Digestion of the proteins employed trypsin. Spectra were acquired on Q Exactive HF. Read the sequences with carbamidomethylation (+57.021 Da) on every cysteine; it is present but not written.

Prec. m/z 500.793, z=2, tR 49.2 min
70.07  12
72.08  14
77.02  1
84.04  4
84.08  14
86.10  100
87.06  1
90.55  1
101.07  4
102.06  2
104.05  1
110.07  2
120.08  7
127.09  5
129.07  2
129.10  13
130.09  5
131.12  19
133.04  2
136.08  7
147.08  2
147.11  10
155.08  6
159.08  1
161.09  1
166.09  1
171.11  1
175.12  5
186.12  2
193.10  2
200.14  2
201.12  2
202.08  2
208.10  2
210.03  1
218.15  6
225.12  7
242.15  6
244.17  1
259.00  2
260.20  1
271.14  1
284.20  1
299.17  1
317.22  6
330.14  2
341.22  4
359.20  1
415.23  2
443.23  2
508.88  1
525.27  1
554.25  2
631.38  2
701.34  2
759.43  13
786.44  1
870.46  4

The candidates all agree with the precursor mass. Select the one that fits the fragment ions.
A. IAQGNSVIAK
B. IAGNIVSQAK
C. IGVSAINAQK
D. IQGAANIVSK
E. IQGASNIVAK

It is E, IQGASNIVAK. The matched b and y ions number 3 for A, 4 for B, 2 for C, 5 for D and 7 for E.

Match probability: 99%
Explained peaks: 72.08 [Imm-V], 84.04 [Imm-Q-NH3], 84.08 [Imm-K-NH3], 86.10 [Imm-L/I], 87.06 [Imm-N], 101.07 [Imm-Q], 129.07 [int. GA], 129.10 [y1-H2O], 130.09 [y1-NH3], 147.11 [y1], 159.08 [int. AS], 171.11 [int. VA], 200.14 [y2-H2O], 201.12 [y2-NH3], 202.08 [int. SN], 218.15 [y2], 225.12 [b2-NH3], 242.15 [b2], 284.20 [int. IVA], 299.17 [b3], 317.22 [y3], 330.14 [int. GASN], 554.25 [b6-NH3], 631.38 [y6], 759.43 [y8], 870.46 [y9-NH3]